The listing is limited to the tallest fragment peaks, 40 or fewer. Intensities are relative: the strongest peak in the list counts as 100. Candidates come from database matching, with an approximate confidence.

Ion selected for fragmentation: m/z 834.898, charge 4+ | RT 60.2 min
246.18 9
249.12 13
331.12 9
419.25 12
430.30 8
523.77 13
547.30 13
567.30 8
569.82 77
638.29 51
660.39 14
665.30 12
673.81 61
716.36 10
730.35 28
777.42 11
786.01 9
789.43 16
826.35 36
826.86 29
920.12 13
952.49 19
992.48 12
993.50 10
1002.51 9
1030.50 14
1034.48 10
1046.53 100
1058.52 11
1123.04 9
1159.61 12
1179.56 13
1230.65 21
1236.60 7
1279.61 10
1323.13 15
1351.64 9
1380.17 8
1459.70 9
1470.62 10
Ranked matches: {"FTNSELSSLNEEYTKNKGEYEEAQDAIVK": "90%"}
Modified residues: none; Monoisotopic mass: 3335.5681 Da; Matched intensity: 14%; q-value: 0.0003; Measured neutral mass: 3335.563 Da
Ion assignments: 246.18 [y2], 249.12 [b2], 430.30 [y4], 920.12 [y24+++], 993.50 [y17++], 1002.51 [y9], 1179.56 [y20++], 1279.61 [y22++], 1323.13 [y23++], 1351.64 [y12]

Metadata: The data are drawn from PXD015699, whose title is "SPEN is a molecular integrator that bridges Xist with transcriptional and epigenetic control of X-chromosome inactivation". Species sampled: Mus musculus. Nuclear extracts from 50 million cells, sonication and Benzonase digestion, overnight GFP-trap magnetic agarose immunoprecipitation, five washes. Sample conditions: material: nuclear extract; extract: GFP-trap immunoprecipitate. Enzyme used for proteolysis: trypsin. These are HCD spectra acquired on Q Exactive HF-X.